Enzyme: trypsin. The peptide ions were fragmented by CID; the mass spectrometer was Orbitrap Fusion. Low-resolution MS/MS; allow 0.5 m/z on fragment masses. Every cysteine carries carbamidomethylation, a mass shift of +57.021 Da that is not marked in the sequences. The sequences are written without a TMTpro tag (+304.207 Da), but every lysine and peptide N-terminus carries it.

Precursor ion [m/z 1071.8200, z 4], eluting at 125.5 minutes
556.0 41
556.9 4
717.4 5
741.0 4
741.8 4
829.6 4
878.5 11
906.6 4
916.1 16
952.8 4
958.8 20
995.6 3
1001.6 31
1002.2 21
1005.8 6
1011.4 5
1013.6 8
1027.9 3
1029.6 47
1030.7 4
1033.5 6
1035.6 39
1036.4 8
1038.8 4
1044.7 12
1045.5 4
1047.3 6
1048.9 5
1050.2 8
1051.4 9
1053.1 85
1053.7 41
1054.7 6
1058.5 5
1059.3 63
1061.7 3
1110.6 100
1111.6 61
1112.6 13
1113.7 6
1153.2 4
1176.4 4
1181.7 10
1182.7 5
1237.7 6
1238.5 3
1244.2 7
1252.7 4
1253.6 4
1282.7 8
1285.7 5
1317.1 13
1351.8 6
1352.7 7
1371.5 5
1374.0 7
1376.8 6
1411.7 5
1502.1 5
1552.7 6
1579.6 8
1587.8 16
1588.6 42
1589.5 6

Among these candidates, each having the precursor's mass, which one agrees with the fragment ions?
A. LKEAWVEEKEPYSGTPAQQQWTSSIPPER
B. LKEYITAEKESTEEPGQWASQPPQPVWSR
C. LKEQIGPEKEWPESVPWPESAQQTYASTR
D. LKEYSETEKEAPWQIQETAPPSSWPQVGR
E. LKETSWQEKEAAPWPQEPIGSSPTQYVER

D, peptide LKEYSETEKEAPWQIQETAPPSSWPQVGR. b and y ions matched in the spectrum: 1 for A, 10 for B, 8 for C, 23 for D and 3 for E.

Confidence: 99%
Peak assignments: y7 = 829.6, y9 = 1013.6, y10 = 1110.6, y10²⁺ = 556.0, y11 = 1181.7, y12 = 1282.7, y13 = 1411.7, b13²⁺ = 1252.7, b14²⁺ = 1317.1, b14³⁺ = 878.5, b15³⁺ = 916.1, b16³⁺ = 958.8, b17³⁺ = 1001.6, b18³⁺ = 1035.6, b19²⁺ = 1587.8, b19³⁺ or y19-H2O²⁺ = 1059.3, y10 isotope = 1111.6, y11 isotope = 1182.7